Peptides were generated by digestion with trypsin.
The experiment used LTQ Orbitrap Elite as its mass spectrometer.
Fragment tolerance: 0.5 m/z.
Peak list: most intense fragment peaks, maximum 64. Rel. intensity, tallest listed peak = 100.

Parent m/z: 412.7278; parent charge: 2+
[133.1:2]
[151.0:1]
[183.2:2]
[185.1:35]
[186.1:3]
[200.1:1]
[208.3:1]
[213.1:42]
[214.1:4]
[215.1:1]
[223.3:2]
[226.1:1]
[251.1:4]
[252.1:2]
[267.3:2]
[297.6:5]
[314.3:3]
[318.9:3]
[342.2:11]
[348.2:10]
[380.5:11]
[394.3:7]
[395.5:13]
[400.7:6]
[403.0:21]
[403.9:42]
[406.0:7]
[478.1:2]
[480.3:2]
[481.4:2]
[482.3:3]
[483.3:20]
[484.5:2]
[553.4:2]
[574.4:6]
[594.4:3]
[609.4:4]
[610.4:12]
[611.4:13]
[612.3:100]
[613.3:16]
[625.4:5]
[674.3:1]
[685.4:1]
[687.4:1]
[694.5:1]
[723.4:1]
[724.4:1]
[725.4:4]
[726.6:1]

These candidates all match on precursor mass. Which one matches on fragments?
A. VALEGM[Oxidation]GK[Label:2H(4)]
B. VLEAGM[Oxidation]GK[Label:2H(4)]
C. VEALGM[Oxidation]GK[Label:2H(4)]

Choice B (VLEAGM[Oxidation]GK[Label:2H(4)]). Matched b and y ions: 4 for A, 8 for B and 4 for C.

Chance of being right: 0.99
Ion assignments: 612.3 y6; 213.1 b2; 403.9 precursor-H2O++; 185.1 a2; 483.3 y5; 613.3 y6 13C; 342.2 b3; 394.3 y4-H2O; 725.4 y7; 314.3 a3; 594.4 y6-H2O; 484.5 y5 13C; 726.6 y7 13C